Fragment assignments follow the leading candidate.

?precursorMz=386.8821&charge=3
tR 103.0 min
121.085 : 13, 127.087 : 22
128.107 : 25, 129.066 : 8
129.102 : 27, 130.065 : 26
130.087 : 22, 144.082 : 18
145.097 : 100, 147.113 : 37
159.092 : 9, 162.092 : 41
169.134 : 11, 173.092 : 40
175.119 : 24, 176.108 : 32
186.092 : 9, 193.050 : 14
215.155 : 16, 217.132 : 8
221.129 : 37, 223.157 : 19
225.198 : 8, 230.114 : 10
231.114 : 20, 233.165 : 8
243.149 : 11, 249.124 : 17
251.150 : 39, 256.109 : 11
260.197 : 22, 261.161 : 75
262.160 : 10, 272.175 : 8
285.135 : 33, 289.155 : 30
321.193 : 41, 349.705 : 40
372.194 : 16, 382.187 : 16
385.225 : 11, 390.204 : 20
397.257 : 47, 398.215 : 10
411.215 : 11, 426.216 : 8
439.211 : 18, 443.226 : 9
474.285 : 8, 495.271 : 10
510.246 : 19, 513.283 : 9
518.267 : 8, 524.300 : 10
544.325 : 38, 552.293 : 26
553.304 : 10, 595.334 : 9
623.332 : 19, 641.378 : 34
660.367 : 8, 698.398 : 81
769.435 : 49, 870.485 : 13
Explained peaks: 147.113 = y(1) +K | 260.197 = y(2) +L | 397.257 = y(3) +H | 544.325 = y(4) +F | 641.378 = y(5) +P | 321.193 = y(5)++ | 698.398 = y(6) +G | 349.705 = y(6)++ | 769.435 = y(7) +A | 385.225 = y(7)++ | 870.485 = y(8) +T | 289.155 = b(2) +[+42.0106]-VF | 390.204 = b(3) +T | 518.267 = b(5) +AG | 129.102 = y(1)-H2O | 130.087 = y(1)-NH3 | 372.194 = b(3)-H2O | 443.226 = b(4)-H2O | 261.161 = a(2) | 129.066 = internal AG | 145.097 = internal TA-CO | 173.092 = internal TA | 221.129 = internal FT-CO | 223.157 = internal HL-CO | 230.114 = internal TAG | 231.114 = internal FT-H2O | 249.124 = internal FT | 251.150 = internal HL | 285.135 = internal FH | 382.187 = internal PFH | 439.211 = internal GPFH | 495.271 = internal PFHL
Peptide: [+42.0106]-VFTAGPFHLK
Match probability: 0.85
Lower-ranked matches: something unlisted 0.15
Modified residues: acetylation on the N-terminus; Precursor error: +1.0 ppm; Backbone bonds with an ion: 8 of 9; Protein's organism: Bombyx mori; Measured neutral mass: 1157.624 Da; Order taken from the database: V1-F2

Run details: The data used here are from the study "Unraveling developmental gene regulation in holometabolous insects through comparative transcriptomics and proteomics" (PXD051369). The biological material was derived from Bombyx mori. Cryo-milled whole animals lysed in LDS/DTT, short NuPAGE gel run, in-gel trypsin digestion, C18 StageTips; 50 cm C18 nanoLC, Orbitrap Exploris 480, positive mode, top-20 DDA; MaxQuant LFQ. Sample details: material: whole animal; time: pupa, day 3 post-pupation; stage: pupa. Peptides were generated by digestion with trypsin. MS instrument: Orbitrap Exploris 480 | fragmentation: HCD.